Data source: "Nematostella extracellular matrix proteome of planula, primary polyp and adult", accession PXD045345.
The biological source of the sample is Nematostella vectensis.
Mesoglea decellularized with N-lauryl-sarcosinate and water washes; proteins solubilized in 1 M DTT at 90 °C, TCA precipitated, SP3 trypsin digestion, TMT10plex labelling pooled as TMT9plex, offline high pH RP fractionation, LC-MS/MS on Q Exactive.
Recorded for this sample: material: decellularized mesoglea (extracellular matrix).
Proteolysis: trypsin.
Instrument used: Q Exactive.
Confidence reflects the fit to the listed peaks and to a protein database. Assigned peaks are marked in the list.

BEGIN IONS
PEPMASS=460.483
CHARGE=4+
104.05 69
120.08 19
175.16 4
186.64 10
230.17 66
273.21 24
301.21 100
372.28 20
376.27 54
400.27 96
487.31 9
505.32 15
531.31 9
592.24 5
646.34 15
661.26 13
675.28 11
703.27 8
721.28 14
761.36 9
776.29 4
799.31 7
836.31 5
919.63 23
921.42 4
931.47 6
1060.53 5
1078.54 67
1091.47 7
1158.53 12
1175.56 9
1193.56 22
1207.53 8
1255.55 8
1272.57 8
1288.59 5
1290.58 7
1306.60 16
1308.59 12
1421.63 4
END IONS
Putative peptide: unknown
Measured neutral mass: 1837.903 Da